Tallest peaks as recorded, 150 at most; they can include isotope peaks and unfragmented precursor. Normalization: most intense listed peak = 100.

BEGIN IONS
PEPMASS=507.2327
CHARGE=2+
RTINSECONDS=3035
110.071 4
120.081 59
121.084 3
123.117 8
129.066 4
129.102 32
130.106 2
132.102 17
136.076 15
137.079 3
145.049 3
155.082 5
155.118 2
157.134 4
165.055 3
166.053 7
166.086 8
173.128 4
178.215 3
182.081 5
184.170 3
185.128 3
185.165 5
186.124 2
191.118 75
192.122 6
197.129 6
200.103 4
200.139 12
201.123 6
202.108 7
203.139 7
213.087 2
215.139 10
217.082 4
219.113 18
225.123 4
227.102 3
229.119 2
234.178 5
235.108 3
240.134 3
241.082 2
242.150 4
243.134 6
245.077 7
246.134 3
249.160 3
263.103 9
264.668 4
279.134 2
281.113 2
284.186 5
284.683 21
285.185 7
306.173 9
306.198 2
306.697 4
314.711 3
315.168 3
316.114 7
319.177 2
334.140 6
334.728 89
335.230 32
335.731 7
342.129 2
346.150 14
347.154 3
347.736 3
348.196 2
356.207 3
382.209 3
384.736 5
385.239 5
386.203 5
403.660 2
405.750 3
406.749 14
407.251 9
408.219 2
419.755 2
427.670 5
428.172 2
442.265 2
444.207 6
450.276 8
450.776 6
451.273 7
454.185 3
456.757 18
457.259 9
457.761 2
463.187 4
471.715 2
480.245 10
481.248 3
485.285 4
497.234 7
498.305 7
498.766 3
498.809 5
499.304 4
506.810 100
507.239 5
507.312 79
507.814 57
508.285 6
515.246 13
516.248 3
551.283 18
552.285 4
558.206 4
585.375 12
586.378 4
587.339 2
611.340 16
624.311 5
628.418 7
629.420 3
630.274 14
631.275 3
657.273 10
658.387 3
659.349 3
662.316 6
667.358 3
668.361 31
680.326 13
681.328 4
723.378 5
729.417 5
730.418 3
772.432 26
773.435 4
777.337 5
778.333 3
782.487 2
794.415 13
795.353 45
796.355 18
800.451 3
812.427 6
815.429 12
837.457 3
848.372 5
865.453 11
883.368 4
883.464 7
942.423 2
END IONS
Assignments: 166.086 y1 | 281.113 y2 | 480.245 y4 | 551.283 y5 | 680.326 y6 | 795.353 y7 | 942.423 y8 | 471.715 y8^2+ | 219.113 b2 | 334.140 b3 | 463.187 b4 | 662.316 b6 | 848.372 b8 | 263.103 y2-H2O | 777.337 y7-H2O | 191.118 a2 | 315.168 internal KAD | 316.114 internal DEA | 386.203 internal AKAD | 444.207 internal DEAK | 120.081 immonium F | 121.084 immonium F M+1 | 192.122 a2 M+1 | 481.248 y4 M+1 | 552.285 y5 M+1 | 681.328 y6 M+1 | 796.355 y7 M+1
Top hit: AFDEAKADF
Confidence: 99%
Mass error: +0.7 ppm | Intensity explained: 24% | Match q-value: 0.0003 | Precursor neutral mass: 1012.451 Da | Residues whose order the peaks leave open: none

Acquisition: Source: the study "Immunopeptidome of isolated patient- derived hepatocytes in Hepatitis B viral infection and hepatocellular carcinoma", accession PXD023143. Derived from Homo sapiens. Recorded for this sample: extract: HLA-I bound peptides (immunoprecipitation). Data were acquired on peptides that had not been treated with a protease. For these measurements the instrument was Orbitrap Fusion Lumos and fragmentation was done by HCD.